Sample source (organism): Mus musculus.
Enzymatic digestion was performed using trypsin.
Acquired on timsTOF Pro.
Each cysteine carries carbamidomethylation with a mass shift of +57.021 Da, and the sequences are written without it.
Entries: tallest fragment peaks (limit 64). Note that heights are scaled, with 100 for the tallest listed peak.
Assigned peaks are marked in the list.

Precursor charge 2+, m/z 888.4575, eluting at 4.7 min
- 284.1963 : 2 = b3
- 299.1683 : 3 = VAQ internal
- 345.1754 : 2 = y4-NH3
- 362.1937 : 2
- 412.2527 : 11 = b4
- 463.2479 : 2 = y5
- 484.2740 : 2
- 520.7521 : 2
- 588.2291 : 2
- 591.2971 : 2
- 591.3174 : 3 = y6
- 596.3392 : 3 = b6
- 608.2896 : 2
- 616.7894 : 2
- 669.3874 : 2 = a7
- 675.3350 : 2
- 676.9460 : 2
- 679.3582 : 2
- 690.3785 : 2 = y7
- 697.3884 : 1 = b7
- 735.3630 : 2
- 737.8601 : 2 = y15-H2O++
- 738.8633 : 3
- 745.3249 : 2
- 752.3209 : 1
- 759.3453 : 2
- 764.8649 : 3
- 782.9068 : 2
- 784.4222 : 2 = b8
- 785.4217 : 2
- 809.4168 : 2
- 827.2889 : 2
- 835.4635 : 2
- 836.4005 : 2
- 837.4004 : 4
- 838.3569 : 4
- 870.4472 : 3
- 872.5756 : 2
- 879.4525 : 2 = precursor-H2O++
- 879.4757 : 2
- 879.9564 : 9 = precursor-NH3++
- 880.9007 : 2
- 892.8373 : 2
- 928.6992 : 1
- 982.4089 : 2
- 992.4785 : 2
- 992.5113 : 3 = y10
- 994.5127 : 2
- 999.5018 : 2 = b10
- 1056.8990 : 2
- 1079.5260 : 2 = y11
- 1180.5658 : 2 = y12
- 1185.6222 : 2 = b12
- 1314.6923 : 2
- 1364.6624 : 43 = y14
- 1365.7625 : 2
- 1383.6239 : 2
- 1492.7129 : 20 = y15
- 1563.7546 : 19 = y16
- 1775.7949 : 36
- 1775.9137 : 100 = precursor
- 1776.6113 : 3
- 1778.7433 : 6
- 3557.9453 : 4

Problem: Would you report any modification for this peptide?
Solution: No, there is none to report.

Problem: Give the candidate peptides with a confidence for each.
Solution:
#1 LVAQPSTSSQSVQTSGAK (prob. 0.99)

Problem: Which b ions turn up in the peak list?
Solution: b3, b4, b6, b7, b8, b10 and b12.

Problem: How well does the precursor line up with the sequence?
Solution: The expected m/z is 888.4603, making the error -3.2 ppm.

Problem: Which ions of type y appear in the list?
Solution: y5, y6, y7, y10, y11, y12, y14, y15 and y16.